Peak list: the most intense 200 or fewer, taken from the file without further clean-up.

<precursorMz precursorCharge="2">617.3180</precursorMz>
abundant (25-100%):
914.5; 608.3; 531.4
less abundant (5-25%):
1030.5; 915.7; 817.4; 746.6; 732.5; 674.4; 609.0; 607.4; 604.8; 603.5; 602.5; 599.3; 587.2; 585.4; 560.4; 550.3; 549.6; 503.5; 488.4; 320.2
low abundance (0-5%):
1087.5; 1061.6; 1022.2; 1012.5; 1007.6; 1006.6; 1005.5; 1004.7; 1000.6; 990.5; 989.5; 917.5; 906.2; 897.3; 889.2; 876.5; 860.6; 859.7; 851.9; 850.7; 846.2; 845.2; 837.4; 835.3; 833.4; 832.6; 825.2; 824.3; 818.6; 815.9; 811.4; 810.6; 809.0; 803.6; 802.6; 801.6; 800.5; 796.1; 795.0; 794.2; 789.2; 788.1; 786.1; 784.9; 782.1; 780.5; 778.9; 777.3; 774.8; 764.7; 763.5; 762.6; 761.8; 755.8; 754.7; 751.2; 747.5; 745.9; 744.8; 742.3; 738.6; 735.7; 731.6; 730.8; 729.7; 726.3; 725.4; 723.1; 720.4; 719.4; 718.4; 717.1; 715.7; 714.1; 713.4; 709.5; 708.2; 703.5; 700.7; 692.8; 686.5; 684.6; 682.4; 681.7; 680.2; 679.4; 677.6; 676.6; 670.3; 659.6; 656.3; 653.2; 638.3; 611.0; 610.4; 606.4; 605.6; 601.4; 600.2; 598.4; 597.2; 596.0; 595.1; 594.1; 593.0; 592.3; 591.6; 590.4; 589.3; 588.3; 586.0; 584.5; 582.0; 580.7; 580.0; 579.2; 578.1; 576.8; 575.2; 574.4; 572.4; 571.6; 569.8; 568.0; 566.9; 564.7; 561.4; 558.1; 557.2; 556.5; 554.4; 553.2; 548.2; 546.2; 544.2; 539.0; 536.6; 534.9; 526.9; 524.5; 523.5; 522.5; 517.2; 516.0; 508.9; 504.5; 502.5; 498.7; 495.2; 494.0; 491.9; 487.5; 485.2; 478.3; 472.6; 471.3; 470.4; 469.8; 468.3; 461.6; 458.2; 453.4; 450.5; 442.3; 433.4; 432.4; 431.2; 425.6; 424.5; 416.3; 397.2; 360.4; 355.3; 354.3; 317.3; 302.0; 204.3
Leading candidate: ATM[Oxidation]PAWGSVLGK - 99%
Mods: oxidation on M3 | Calculated monoisotopic mass: 1232.6223 Da | Matched intensity: 38% | Bond coverage: 8 of 11 | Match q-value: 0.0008 | Neutral mass: 1232.621 Da | Order not shown by the fragments: A1-T2, P4-A5, G11-K12
Annotated peaks:
204.3 → y2
317.3 → y3
416.3 → y4
503.5 → y5
560.4 → y6
746.6 → y7
914.5 → y9
531.4 → y10^2
320.2 → b3
488.4 → b5
674.4 → b6
1030.5 → b10
656.3 → b6-18
713.4 → b7-18
608.3 → precursor-18^2
504.5 → y5 M+1
561.4 → y6 M+1
747.5 → y7 M+1
915.7 → y9 M+1

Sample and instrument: The study covers Bathymodiolus thermophilus and Bathymodiolus azoricus. Sample details: material: gill tissue. The proteins underwent trypsin digestion. Fragment tolerance: 0.5 m/z.